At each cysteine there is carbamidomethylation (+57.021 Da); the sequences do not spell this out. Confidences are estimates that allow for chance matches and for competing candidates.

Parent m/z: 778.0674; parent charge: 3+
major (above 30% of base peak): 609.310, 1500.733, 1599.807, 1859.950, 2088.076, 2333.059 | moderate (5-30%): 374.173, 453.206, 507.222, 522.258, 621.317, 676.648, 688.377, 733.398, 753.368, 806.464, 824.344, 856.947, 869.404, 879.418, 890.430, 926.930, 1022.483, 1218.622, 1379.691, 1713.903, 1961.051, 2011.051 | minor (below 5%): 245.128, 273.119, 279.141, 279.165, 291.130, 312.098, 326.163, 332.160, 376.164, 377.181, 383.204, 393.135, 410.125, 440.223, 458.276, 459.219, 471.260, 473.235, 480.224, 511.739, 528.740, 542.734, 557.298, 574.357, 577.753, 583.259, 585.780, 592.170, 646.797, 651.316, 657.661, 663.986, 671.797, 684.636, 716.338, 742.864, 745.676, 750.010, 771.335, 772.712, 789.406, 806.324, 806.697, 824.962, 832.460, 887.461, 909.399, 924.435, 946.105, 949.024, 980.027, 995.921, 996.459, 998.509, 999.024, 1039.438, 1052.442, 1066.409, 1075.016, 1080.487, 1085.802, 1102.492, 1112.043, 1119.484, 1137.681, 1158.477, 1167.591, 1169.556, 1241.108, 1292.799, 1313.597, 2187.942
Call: IMEVFLVPADPQCRPIQYR
Match probability: 90%
Calculated mass: 2331.1868 Da | Explained intensity: 45% | Cleavages seen: 8 of 18 | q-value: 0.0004
Marked peaks: 1500.733 (b13) | 1859.950 (y15) | 1599.807 (y13) | 2088.076 (y17) | 609.310 (y9++) | 856.947 (y14++) | 733.398 (b6) | 374.173 (b3) | 832.460 (b7) | 980.027 (y16++) | 245.128 (b2) | 473.235 (b4)

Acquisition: Species of origin: Mus musculus. Recorded for this sample: material: sperm from caudal epididymis; time: 8 weeks old; multiplexed genotypes: Tmem232 knockout and wild type. Digestion was done with trypsin. The mass spectrometer was timsTOF Pro. Charge deconvolution was applied to those fragments whose charge was readable.